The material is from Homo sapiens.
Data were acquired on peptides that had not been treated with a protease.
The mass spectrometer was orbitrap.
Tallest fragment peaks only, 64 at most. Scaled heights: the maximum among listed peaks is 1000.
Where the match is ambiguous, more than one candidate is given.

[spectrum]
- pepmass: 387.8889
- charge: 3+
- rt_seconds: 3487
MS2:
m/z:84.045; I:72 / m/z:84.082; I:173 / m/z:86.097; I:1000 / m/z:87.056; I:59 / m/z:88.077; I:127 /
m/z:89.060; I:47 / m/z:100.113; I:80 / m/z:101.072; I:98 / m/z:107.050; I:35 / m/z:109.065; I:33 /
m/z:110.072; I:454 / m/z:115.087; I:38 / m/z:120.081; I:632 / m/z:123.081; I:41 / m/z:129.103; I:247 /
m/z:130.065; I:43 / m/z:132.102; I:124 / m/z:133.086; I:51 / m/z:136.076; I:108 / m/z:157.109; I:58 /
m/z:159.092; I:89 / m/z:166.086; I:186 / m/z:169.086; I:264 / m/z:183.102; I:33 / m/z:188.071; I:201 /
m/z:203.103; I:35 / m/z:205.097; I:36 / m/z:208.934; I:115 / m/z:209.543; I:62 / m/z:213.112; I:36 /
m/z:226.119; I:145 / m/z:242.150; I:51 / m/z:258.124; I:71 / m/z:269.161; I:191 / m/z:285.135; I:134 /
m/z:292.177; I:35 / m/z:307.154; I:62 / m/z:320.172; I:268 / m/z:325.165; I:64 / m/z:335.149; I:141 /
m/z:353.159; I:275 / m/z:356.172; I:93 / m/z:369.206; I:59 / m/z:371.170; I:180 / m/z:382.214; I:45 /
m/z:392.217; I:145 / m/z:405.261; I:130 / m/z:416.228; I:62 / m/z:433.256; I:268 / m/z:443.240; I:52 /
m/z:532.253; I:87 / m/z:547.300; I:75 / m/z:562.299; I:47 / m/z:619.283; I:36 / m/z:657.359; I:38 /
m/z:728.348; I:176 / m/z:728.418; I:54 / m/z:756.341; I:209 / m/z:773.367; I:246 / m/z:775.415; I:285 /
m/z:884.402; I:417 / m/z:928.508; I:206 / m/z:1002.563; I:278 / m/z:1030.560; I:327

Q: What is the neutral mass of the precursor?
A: From (m/z − 1.00728) × 3 we get 1160.645 Da.

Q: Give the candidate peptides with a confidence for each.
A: RYLNKAFHI (prob. 99%)

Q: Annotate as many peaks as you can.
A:
86.10,imm(L/I)
120.08,imm(F)
110.07,imm(H)
1030.56,b8
1002.56,a8
433.26,b3
320.17,b2
269.16,y2
84.08,imm(K-NH3)
405.26,a3
132.10,y1
136.08,imm(Y)
356.17,AFH internal
547.30,b4
416.23,y3
87.06,imm(N)
728.42,b6-H2O
382.21,precursor-NH3³⁺
292.18,a2
Probably mixed in: RYPDSHQLF/3 at m/z 388.19, with y1 166.09, b4 532.25, b5 619.28, b6 756.34, b7 884.40